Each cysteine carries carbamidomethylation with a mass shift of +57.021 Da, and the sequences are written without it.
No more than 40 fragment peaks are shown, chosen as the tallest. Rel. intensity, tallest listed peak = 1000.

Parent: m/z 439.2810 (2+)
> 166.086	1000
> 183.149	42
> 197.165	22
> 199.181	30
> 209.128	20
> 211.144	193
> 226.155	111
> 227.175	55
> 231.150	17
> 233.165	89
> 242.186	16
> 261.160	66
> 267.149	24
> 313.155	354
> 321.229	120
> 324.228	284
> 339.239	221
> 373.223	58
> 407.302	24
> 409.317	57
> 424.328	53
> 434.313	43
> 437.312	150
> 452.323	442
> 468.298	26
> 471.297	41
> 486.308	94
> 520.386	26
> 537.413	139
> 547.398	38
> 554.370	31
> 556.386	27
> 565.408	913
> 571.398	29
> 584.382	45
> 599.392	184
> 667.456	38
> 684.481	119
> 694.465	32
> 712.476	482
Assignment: KPLIIFF [confident, 98%]
Monoisotopic mass: 876.5473 Da | Precursor error: +0.2 ppm | Bonds covered: 5 of 6 | Specificity: one end was not made by the enzyme | Order taken from the database: K1-P2
Labelled peaks: y1 +F = 166.086 | y2 +F = 313.155 | b2 +KP = 226.155 | b3 +L = 339.239 | b4 +I = 452.323 | b5 +I = 565.408 | b6 +F = 712.476 | b2-NH3 = 209.128 | b3-H2O = 321.229 | b4-H2O = 434.313 | b5-H2O = 547.398 | b6-H2O = 694.465 | a4 = 424.328 | a5 = 537.413 | a6 = 684.481 | internal PL-CO = 183.149 | internal LI-CO = 199.181 | internal PL = 211.144 | internal LI = 227.175 | internal IF-CO = 233.165 | internal IF = 261.160 | internal PLI = 324.228 | internal PLII = 437.312 | internal PLIIF = 584.382

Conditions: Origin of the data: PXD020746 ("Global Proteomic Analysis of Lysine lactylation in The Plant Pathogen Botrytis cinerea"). Proteome-wide survey of lysine lactylation in the necrotrophic plant pathogen Botrytis cinerea. Mycelial proteins from a pooled set of cultures were digested, lactylated peptides were enriched with a pan anti-lactyllysine antibody and identified by LC-MS/MS; there is no comparison between conditions. Sample conditions: organism: Botrytis cinerea; strain: B05.10; material: mycelium; genotype: wild type; medium: YEPD; extract: anti-lactyllysine enriched tryptic peptides. The protease used was trypsin. Recorded with HCD fragmentation (instrument: Q Exactive HF).